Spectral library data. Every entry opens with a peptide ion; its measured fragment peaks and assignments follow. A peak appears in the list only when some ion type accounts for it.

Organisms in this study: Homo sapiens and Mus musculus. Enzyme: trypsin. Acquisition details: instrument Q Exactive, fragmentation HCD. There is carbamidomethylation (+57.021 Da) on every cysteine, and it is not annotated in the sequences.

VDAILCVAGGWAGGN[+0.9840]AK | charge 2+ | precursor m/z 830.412
129.10 55 y1-H2O
130.09 29 y1-NH3
147.11 56 y1
159.09 25 Imm-W
200.14 18 y2-H2O
201.12 38 y2-NH3
215.10 30 b2
218.15 20 y2
228.13 22 internal VAG
244.09 19 internal GN[+0.9840]A
258.15 24 a3
286.14 100 b3
300.16 31 internal DAI
371.23 42 a4
399.22 27 b4
413.24 18 internal DAIL
447.22 22 y5
518.26 19 y6
818.37 32 y9
889.41 51 y10
988.48 23 y11
1148.52 35 y12
1261.61 30 y13
Confidence in the match: firm, 98%